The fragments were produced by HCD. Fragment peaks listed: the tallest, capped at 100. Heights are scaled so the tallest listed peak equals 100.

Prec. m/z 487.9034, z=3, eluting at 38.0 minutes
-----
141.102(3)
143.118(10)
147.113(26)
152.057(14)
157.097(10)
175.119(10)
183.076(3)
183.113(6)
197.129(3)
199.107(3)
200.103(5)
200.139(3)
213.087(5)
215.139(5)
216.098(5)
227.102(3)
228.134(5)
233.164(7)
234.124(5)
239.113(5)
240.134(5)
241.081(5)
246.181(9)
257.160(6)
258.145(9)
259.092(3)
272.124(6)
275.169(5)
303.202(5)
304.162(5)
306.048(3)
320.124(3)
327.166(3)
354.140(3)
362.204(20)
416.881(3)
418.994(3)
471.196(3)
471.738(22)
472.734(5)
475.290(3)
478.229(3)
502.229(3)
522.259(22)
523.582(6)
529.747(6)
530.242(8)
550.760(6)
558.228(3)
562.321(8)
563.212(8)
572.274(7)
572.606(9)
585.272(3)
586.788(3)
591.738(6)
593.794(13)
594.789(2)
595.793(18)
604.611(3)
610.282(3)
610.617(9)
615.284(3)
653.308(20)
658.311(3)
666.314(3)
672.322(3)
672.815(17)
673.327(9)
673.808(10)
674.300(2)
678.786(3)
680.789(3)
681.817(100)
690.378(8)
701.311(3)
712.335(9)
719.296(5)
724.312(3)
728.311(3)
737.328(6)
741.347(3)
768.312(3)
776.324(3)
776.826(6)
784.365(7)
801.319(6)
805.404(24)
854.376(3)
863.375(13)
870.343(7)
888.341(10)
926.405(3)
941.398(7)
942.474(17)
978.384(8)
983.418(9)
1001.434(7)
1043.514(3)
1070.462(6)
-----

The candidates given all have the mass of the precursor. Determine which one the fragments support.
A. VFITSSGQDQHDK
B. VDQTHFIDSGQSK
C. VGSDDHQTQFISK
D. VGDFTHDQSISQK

D fits best. Matched b and y ions by option: 5 for A, 5 for B, 6 for C and 17 for D.

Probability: 99%
Interpreted peaks:
681.82: y12^2
147.11: y1
805.40: y7
522.26: y9^2
471.74: y8^2
362.20: y3
653.31: y11^2
595.79: y10^2
672.82: y12-H2O^2
942.47: y8
157.10: b2
258.15: y2-NH3
690.38: y6
562.32: y5
550.76: b10^2
272.12: b3
257.16: y2-H2O
216.10: int. QS
239.11: int. TH
275.17: y2
320.12: int. GDF
586.79: y10-H2O^2
354.14: int. THD
475.29: y4
1043.51: y9
585.27: b11-H2O^2
502.23: b5-H2O